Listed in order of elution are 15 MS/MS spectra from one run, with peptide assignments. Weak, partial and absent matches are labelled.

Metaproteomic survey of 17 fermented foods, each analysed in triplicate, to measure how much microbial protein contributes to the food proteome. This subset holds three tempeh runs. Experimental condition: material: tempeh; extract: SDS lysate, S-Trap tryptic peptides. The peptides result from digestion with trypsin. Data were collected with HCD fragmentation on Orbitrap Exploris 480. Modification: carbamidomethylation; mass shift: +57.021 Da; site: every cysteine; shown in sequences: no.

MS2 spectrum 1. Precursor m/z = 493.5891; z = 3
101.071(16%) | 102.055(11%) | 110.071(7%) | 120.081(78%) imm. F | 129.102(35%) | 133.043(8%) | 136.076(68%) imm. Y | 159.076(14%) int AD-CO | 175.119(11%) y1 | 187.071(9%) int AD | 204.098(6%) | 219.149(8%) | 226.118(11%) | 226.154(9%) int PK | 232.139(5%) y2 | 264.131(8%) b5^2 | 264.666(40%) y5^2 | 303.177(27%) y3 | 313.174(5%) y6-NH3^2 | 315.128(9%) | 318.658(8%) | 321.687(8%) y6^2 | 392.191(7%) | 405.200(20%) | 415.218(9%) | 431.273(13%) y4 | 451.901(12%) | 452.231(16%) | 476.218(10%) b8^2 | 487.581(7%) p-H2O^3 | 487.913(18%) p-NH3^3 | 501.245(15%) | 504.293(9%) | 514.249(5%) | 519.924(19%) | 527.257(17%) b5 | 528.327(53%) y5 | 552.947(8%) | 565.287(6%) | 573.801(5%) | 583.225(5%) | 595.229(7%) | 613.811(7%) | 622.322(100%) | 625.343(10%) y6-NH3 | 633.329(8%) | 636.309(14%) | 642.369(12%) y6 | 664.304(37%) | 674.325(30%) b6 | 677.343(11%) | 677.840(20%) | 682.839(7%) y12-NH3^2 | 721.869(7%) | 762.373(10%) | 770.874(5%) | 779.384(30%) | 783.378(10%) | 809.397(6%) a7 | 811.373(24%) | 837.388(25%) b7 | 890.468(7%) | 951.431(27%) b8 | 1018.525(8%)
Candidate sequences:
#1 PSRADFYNPKAGR - 90%
Residues the ladder does not order: P1-D5
Looks chimeric with: QRESYFVDAQPQQKEEGSKGR, charge 5, m/z 494.25; its peaks: 501.245 (b4), 633.329 (y6), 664.304 (b5), 762.373 (y7), 811.373 (b6), 890.468 (y8), 1018.525 (y9)

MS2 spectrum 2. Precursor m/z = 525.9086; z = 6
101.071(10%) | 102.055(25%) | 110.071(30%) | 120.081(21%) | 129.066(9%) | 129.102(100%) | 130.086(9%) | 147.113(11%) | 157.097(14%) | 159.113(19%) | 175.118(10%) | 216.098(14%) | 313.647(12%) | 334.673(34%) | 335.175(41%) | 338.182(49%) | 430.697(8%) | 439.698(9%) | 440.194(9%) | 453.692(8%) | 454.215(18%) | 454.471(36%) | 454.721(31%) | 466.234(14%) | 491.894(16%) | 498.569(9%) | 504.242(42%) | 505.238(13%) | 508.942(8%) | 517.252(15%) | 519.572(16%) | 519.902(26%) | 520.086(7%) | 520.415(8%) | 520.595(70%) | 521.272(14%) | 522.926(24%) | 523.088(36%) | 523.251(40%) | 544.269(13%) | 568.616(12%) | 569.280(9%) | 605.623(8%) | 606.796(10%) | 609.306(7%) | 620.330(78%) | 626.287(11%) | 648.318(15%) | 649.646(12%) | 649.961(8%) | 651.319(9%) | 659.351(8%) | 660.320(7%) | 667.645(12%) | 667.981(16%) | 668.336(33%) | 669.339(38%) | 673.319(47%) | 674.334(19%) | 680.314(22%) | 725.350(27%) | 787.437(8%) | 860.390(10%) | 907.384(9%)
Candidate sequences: not identified

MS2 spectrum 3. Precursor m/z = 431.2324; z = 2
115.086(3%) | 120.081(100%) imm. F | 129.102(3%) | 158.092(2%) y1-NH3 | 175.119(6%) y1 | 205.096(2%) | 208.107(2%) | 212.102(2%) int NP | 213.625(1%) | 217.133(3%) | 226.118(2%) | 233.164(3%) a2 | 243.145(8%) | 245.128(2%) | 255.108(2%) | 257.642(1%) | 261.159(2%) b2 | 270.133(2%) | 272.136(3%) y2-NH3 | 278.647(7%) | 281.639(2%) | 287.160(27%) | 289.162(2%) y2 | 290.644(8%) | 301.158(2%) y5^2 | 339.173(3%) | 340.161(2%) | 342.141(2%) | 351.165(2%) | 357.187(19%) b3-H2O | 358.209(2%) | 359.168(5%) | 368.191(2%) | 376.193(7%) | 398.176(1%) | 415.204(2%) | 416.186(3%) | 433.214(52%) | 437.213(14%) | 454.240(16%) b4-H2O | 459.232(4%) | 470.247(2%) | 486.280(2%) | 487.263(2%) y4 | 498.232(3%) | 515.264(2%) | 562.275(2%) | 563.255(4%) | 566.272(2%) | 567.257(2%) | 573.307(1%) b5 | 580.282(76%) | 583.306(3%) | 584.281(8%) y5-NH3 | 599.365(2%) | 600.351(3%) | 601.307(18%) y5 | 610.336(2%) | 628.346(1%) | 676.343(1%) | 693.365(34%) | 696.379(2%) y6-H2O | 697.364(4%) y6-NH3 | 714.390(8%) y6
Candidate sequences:
#1 FLNPTNR - 70%
#2 other - 30%
Looks chimeric with: NKNPFLFGSNR, charge 3, m/z 431.89; its peaks: 243.145 (b2), 376.193 (y3), 433.214 (y4), 580.282 (y5), 693.365 (y6)

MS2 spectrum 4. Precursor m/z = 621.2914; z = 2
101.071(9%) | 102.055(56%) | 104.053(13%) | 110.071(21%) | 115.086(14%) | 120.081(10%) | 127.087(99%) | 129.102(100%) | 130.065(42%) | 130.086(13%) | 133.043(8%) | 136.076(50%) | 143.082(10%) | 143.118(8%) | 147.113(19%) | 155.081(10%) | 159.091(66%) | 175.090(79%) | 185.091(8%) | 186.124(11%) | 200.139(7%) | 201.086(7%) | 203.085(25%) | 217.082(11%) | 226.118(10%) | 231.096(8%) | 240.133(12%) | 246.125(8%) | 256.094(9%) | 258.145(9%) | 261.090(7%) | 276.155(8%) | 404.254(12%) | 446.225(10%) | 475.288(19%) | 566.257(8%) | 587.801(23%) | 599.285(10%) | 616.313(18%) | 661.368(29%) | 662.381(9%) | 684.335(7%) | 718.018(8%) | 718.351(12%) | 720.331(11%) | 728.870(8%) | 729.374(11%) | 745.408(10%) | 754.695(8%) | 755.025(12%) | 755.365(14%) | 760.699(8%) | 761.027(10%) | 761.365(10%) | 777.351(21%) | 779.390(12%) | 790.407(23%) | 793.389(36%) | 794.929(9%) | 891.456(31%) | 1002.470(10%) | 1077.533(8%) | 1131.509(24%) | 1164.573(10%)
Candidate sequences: no reliable match

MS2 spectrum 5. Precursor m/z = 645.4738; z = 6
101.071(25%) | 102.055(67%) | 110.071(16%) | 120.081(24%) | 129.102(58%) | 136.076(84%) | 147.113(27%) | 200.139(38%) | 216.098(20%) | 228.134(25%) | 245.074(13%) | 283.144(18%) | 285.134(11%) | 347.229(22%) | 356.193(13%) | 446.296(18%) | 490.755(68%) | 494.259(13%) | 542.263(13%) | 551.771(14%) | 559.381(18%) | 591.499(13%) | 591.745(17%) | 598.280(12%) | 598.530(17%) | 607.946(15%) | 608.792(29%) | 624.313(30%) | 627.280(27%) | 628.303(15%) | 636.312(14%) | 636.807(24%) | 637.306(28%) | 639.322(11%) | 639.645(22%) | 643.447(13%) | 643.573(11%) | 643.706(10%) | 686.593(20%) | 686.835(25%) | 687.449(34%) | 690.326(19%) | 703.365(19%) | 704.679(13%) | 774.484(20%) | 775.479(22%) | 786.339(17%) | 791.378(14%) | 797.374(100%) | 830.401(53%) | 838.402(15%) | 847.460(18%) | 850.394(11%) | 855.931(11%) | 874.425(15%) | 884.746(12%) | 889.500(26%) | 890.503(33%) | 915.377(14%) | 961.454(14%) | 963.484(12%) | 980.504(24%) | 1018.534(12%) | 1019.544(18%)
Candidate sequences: unassigned

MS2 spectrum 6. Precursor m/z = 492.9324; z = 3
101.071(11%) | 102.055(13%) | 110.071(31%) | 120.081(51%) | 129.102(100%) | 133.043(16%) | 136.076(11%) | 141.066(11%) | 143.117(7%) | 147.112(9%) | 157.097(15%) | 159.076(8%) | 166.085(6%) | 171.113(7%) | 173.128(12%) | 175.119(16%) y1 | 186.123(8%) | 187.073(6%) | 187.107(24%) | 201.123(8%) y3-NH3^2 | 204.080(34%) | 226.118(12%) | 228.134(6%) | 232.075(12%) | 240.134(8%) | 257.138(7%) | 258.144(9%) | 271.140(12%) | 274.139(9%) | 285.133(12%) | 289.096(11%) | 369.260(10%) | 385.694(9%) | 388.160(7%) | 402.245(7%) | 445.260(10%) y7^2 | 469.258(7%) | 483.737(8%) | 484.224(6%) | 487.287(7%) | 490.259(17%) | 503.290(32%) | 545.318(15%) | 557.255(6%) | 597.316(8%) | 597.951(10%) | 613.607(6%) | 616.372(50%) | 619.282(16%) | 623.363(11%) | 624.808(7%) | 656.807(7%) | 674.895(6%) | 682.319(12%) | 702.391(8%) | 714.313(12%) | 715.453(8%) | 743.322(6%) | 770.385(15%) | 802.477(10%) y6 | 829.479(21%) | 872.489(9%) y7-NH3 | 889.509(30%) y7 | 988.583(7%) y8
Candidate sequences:
#1 KSSADVSDLRRSR - 60%
#2 other - 40%

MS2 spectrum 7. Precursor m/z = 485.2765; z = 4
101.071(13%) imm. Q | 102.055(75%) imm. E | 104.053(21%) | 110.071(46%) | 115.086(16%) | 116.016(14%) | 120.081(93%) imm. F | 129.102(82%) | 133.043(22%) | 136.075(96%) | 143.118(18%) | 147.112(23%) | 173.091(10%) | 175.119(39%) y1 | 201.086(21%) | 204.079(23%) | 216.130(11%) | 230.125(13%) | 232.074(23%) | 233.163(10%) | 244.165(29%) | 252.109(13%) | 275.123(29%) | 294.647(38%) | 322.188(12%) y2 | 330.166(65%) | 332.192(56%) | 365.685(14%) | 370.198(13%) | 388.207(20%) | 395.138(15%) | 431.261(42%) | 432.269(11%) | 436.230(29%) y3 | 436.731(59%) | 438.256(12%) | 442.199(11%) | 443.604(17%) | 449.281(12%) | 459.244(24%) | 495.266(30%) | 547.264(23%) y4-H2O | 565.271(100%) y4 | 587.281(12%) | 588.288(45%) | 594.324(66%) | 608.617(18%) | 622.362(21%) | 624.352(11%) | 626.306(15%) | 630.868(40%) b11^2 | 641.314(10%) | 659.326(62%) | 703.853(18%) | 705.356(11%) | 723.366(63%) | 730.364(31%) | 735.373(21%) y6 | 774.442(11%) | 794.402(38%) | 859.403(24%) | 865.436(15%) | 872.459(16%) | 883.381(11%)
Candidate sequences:
#1 KFTEKSKLLQGIENFR - 90%
Residues the ladder does not order: K1-Q10
Looks chimeric with: HHLAEAAEYVGQK, charge 3, m/z 484.91; its peaks: 147.112 (y1), 275.123 (b2), 332.192 (y3), 388.207 (b3), 431.261 (y4), 459.244 (b4), 588.288 (b5), 594.324 (y5), 659.326 (b6), 723.366 (y6), 730.364 (b7), 794.402 (y7), 859.403 (b8), 865.436 (y8)

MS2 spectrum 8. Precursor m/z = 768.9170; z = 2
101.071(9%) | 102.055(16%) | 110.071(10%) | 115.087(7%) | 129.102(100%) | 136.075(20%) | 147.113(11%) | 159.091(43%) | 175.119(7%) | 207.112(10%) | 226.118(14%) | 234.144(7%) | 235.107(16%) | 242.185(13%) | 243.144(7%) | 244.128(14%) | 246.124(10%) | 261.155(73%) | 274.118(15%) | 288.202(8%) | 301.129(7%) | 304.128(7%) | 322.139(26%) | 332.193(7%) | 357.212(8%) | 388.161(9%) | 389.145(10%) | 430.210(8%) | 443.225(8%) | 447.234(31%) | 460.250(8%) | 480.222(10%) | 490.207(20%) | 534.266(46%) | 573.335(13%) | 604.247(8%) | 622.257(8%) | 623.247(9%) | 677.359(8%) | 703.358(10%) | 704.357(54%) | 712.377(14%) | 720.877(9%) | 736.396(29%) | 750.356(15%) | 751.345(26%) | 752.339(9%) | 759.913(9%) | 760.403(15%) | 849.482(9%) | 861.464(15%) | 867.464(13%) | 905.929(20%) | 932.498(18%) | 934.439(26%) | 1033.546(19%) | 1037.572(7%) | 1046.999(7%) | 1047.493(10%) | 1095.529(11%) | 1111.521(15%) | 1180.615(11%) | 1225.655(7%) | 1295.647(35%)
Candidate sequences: unidentified

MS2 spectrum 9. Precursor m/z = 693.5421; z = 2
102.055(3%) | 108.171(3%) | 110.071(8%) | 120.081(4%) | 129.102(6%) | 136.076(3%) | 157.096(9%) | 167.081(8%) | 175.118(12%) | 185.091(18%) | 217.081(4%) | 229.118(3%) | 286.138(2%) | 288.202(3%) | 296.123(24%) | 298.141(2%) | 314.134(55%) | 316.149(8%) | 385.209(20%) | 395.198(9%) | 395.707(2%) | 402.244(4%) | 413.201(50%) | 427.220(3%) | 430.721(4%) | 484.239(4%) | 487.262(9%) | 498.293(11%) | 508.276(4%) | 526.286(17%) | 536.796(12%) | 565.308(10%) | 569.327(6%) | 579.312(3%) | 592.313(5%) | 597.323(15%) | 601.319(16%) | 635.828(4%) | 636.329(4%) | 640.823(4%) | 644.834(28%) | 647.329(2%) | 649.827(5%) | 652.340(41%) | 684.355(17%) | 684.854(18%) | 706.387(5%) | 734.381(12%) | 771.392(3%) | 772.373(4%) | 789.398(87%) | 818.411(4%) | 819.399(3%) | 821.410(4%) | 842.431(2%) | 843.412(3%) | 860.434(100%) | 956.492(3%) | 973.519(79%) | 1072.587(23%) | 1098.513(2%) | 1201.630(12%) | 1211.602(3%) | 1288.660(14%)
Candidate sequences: unknown

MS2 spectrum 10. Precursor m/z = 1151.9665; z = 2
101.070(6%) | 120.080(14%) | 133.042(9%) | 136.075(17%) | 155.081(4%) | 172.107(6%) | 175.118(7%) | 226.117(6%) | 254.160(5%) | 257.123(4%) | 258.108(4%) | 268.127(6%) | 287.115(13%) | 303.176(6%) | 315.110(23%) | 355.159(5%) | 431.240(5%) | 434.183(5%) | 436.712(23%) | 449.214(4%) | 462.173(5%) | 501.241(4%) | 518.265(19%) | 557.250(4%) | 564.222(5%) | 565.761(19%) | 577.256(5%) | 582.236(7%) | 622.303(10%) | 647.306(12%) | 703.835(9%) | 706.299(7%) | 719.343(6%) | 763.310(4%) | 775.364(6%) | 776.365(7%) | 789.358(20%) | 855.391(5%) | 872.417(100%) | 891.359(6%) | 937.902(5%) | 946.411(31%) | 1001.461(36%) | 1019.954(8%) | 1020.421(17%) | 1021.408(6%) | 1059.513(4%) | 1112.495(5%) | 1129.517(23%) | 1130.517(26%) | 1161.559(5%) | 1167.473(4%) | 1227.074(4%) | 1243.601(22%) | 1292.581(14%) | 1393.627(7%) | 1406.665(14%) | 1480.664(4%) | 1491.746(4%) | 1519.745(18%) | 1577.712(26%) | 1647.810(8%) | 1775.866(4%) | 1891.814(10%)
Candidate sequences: not identified

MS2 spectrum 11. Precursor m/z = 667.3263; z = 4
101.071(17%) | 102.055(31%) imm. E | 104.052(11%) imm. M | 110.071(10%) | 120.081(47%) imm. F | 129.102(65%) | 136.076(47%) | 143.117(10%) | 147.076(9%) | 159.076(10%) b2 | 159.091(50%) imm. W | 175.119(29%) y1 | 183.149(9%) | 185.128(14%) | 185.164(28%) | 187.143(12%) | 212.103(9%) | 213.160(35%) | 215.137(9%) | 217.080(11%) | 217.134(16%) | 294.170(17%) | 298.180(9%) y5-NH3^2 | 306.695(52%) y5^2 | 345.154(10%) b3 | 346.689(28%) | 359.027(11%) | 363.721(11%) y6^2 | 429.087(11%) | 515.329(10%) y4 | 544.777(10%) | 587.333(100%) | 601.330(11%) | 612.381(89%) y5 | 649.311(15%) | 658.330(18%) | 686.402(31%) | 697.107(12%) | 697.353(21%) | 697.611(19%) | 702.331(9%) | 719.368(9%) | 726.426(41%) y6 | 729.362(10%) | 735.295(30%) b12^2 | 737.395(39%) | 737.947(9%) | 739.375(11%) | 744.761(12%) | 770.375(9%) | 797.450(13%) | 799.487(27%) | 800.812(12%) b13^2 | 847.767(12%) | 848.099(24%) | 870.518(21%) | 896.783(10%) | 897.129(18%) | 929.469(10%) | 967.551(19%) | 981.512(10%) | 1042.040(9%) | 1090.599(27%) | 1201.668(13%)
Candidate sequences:
#1 SAWM(ox)TDEEFAREMLAGVNPNLIR - 50%
#2 SAWMTDEEFAREM(ox)LAGVNPNLIR - 40%

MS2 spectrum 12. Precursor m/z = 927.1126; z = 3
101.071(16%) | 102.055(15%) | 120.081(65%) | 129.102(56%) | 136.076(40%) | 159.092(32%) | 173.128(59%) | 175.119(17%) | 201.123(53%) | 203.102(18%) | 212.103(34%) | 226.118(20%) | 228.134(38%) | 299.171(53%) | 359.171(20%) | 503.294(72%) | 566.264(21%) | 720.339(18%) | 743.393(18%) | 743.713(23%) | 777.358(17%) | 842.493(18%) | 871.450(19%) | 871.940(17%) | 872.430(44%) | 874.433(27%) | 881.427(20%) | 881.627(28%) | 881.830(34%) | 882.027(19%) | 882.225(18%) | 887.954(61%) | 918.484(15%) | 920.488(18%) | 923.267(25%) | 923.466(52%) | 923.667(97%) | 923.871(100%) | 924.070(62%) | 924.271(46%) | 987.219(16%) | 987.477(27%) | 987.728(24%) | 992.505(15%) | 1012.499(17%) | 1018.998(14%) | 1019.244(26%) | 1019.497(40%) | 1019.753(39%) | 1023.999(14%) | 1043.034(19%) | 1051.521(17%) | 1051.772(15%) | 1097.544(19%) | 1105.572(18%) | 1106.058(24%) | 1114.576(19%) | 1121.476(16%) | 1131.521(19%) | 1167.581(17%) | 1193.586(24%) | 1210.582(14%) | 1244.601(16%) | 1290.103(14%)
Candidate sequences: no peptide assigned

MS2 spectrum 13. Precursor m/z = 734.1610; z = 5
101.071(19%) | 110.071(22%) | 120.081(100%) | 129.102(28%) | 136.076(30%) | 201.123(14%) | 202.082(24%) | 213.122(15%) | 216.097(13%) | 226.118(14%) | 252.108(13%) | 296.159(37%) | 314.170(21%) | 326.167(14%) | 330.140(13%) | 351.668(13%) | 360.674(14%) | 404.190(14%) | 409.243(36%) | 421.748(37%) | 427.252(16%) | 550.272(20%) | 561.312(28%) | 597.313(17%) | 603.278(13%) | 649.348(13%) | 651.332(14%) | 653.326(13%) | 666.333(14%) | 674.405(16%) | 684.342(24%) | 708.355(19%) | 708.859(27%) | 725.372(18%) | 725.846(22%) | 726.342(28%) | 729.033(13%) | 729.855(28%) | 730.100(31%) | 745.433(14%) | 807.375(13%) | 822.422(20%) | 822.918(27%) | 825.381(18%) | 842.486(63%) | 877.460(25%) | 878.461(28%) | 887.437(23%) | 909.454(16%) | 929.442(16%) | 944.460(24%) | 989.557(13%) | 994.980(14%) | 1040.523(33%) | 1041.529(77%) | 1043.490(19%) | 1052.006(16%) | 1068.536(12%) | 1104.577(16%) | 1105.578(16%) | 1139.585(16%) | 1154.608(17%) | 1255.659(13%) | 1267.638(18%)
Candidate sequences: none found

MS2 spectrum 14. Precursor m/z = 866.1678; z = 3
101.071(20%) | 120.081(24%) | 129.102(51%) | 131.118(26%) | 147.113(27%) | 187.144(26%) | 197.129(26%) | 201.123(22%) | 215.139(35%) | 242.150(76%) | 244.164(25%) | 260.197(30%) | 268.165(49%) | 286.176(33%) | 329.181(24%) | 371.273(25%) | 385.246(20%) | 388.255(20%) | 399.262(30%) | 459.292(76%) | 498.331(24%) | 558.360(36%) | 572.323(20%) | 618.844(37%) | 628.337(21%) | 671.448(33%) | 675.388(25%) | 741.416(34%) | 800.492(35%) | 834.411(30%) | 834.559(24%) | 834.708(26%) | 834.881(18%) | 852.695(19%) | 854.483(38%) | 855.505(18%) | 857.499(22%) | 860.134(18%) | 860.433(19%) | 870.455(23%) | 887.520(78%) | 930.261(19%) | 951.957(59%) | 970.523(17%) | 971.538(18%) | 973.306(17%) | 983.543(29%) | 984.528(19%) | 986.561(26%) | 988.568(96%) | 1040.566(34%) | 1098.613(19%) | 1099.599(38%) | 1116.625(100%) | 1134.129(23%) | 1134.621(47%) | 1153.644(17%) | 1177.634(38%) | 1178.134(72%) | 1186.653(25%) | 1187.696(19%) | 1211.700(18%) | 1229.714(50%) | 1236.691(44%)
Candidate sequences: not identified

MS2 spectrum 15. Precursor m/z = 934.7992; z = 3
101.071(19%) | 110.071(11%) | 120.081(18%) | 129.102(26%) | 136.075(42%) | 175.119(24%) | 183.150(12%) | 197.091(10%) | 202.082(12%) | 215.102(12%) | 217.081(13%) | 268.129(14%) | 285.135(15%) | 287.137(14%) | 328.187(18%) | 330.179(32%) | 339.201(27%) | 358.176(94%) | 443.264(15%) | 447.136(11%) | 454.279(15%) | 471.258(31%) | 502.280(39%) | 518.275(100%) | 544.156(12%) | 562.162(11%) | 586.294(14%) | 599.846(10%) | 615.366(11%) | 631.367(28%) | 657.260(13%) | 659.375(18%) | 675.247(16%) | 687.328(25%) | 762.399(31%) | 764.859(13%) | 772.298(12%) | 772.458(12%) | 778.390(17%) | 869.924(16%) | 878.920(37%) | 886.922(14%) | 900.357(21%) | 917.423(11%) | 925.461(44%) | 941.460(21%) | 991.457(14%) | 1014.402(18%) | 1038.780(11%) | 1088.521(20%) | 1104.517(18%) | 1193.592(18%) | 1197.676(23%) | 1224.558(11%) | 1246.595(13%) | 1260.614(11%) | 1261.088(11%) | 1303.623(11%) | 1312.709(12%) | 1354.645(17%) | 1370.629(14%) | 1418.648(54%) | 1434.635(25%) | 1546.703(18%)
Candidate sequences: none found